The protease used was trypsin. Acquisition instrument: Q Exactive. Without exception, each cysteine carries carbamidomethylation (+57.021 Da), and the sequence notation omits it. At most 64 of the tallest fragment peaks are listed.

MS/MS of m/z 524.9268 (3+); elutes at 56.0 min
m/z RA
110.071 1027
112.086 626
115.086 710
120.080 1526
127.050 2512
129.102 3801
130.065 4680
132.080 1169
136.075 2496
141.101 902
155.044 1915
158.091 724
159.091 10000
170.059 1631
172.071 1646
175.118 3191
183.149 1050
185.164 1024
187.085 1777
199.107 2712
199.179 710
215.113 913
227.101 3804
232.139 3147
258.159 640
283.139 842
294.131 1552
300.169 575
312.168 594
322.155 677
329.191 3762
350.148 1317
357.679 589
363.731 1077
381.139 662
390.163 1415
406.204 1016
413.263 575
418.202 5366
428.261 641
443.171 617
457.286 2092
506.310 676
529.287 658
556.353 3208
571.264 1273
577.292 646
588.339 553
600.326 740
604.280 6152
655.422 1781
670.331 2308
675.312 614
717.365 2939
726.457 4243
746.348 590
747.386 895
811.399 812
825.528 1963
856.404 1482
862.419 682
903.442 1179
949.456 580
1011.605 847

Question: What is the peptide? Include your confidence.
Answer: KPANCVWLWGEGR, 99%

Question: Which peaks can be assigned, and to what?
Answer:
ion	m/z
W immonium	159.091
y5	604.280
y4	418.202
y1	175.118
y2	232.139
y6	717.365
b6	670.331
y5-NH3++	294.131
b7	856.404
b5	571.264
y7	903.442
y2-NH3	215.113
int(PAN)	283.139
y1-NH3	158.091
R-NH3 immonium	112.086
int(PANC)	443.171
Likely interfering peptide: GNPEYWVAVVKPGR, 3+, precursor 524.61. Ions: b2 172.071, y3 329.191, y4 457.286, y5 556.353, y6 655.422, y7 726.457, y8 825.528, y9 1011.605